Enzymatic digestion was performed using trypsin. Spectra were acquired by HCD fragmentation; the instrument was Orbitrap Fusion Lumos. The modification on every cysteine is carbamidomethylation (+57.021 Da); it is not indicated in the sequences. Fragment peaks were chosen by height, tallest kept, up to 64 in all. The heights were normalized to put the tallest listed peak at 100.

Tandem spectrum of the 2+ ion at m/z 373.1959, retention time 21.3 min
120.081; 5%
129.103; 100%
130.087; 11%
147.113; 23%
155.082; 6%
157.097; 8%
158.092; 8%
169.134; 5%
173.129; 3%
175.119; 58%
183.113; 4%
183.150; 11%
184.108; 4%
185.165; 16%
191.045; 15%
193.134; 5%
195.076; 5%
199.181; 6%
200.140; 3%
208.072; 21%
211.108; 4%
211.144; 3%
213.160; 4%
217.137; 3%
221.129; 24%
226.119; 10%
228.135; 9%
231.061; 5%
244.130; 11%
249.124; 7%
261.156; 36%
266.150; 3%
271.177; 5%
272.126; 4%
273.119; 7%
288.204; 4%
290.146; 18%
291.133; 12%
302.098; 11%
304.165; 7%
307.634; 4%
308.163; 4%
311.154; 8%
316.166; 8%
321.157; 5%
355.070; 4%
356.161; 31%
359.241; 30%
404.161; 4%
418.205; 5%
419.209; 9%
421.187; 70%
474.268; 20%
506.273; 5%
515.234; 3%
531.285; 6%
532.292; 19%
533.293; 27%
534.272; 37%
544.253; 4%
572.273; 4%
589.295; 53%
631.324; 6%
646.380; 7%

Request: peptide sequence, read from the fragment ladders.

The precursor ion at m/z 373.1959 carries charge 2+, so its neutral mass is 744.377 Da.

y ions read from the C-terminal end; the starting point is water plus a proton (19.018):
y1 175.119: +156.101 = R
y2 288.204: +113.085 = L/I
y3 359.241: +71.037 = A
y4 474.268: +115.027 = D
y5 589.295: +115.027 = D
How far from the last y ion to MH+? 156.09 = maybe R, or G + V; order not shown

b series (read from the N-terminus; start 1.007, a proton):
b 157.097: +156.090 = maybe R, or G + V; order not shown
b 272.126: +115.029 = D

From these steps alone: [156.090]DDALR. Mass does not tell L from I, so L stands for either.

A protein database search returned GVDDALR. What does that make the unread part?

- GV: calculated 156.090, observed 156.090
The peptide's calculated mass is 744.377 Da.

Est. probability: 0.99
Peak annotations: 129.103 is a(2), 157.097 is b(2), 158.092 is y(1)-NH3, 175.119 is y(1), 244.130 is a(3), 271.177 is y(2)-NH3, 272.126 is b(3), 288.204 is y(2), 302.098 is internal-DDA, 359.241 is y(3), 474.268 is y(4), 572.273 is y(5)-NH3, 589.295 is y(5)